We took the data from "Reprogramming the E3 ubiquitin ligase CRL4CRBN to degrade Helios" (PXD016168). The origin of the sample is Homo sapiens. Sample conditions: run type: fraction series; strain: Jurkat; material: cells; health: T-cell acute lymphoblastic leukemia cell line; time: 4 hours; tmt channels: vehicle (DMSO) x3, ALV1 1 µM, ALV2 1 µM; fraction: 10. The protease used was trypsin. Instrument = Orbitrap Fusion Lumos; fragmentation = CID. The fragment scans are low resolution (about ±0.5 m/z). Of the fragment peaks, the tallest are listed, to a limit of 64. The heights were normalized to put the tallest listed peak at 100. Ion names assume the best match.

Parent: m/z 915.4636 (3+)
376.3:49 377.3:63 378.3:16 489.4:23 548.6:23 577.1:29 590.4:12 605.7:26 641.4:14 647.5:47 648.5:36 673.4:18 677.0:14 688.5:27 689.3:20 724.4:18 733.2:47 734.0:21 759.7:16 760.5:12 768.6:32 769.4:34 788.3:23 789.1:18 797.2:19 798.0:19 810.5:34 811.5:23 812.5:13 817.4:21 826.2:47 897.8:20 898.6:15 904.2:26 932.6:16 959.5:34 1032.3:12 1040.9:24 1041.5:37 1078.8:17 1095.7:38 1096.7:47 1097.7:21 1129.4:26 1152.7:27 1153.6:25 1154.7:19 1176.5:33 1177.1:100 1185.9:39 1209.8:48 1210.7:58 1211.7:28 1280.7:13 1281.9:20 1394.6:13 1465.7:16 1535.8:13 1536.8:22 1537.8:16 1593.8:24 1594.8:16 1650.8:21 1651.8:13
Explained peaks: y(1) +K[+229.1629] at 376.3; y(2) +L at 489.4; y(3) +T at 590.4; y(4) +G at 647.5; y(5) +Y at 810.5; y(8) +PTS at 1095.7; y(8)^2 at 548.6; y(9) +G at 1152.7; y(9)^2 at 577.1; y(10) +G at 1209.8; y(10)^2 at 605.7; y(11) +A at 1280.7; b(1) +[+229.1629]-F at 377.3; b(5) at 673.4; b(14)^2 at 733.2; b(15) +A at 1535.8; b(15)^2 at 768.6; b(16)^2 +G at 797.2; b(6)-H2O at 769.4; b(13)-H2O^2 at 688.5; b(1) isotope at 378.3; y(5) isotope at 811.5
ID: [+229.1629]-FPGAANGSSC[+57.0215]GSAAAGGPTSYGTLK[+229.1629]
Probability: 99%
Chemical formula: C112[13C]8H188N30[15N]2O39S
Share of listed intensity explained: 39%
Bond coverage: 11 of 24
Species: Homo sapiens
Precursor neutral mass: 2743.369 Da